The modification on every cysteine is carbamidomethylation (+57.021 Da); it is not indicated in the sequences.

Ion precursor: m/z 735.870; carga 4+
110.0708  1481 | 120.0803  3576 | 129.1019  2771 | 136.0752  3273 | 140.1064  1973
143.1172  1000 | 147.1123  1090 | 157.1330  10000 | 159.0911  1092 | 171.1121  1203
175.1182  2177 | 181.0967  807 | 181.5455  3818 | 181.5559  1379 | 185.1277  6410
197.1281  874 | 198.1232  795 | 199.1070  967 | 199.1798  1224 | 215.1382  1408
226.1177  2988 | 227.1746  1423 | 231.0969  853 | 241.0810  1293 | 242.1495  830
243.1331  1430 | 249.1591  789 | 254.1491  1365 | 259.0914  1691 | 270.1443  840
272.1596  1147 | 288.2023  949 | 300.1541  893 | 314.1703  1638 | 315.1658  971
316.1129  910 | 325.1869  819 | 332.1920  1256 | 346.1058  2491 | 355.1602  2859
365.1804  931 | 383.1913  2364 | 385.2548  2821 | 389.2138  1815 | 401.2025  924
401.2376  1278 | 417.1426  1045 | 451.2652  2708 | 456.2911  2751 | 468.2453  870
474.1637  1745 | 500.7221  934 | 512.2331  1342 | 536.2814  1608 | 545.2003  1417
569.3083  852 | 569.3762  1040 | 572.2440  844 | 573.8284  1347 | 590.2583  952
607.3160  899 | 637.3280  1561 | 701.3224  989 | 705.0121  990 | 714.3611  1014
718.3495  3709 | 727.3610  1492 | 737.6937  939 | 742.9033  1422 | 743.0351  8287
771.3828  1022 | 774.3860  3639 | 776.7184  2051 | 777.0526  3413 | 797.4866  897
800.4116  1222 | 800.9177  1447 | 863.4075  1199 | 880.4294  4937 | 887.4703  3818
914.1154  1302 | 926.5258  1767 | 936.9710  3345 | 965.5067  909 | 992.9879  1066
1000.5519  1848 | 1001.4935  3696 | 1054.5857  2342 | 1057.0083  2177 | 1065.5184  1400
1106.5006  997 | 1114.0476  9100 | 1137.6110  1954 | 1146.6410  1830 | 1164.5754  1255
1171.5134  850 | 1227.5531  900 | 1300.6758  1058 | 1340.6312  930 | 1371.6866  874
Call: ALEEGLTPQEICDK[Propionyl]YHIIHADIYR
Confidence: 90%
Runners-up: none
Mods: propionylation on K14
Monoisotopic mass: 2939.4487 Da
Intensity explained: 61%
Organism: Homo sapiens
Observed mass: 2939.451 Da
Residues whose order the peaks leave open: A1-L2, E4-L6, A20-D21, I22-Y23
Ions assigned: imm H = 110.07 | imm Y = 136.08 | int GL-CO = 143.12 | a2 = 157.13 | int GL = 171.11 | y1 = 175.12 | int TP-H2O = 181.10 | b2 = 185.13 | int LT-H2O = 197.13 | int PQ-CO = 198.12 | int TP = 199.11 | int II-CO = 199.18 | int LT = 215.14 | int PQ = 226.12 | int II = 227.17 | int EE-CO = 231.10 | int EE-H2O = 241.08 | int LE = 243.13 | int GLT-H2O = 254.15 | int EE = 259.09 | int GLT = 272.16 | int DK[Propionyl] = 300.15 | b3 = 314.17 | int EEG = 316.11 | int PQE = 355.16 | int EGLT = 401.20 | y3 = 451.27 | int PQEI = 468.25 | y9++ = 569.31 | y5 = 637.33 | b7 = 714.36 | y11++ = 742.90 | y17+++ = 743.04 | y6 = 774.39 | y18+++ = 776.72 | y18+++ isotope = 777.05 | y12++ = 800.41 | y12++ isotope = 800.92 | y13++ = 880.43 | y7 = 887.47 | y14++ = 936.97 | y15-NH3++ = 992.99 | y8 = 1000.55 | y15++ = 1001.49 | y16-NH3++ = 1057.01 | y16++ = 1065.52 | y17++ = 1114.05 | y9 = 1137.61 | y18++ = 1164.58 | y10 = 1300.68

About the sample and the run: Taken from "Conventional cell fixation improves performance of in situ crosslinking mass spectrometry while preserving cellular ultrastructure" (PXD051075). The study's record names Escherichia coli and Homo sapiens. The sample: strain: A549; material: cells; treatment: 4% formaldehyde fixation; dose: 1 mM labeling reagent; time: 30 min labeling; medium: Ham's F-12K with 10% FBS. Digestion protease: trypsin. Fragmentation was carried out by HCD, with Orbitrap Eclipse as the instrument.